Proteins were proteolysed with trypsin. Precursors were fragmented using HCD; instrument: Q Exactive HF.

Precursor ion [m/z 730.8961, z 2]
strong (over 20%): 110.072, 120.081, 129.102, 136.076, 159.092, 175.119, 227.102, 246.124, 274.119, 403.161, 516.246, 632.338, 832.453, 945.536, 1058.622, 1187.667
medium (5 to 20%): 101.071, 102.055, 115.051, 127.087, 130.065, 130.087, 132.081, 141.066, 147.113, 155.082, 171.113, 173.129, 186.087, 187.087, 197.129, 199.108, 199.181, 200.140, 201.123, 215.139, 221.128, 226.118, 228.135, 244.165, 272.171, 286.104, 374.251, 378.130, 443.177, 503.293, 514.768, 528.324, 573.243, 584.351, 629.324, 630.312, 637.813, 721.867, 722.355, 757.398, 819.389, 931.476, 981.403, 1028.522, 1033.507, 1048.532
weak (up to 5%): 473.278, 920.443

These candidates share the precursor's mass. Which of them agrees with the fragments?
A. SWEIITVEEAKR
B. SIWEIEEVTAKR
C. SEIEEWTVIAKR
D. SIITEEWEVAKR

Candidate A.

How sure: 99%
Annotation:
- 102.055: E immonium
- 159.092: W immonium
- 173.129: int TV-CO
- 175.119: y1
- 197.129: int IT-H2O
- 200.140: int AK
- 201.123: int TV
- 215.139: int IT
- 246.124: a2
- 274.119: b2
- 374.251: y3
- 403.161: b3
- 473.278: y8^2
- 503.293: y4
- 516.246: b4
- 629.324: b5
- 632.338: y5
- 832.453: y7
- 945.536: y8
- 1058.622: y9
- 1187.667: y10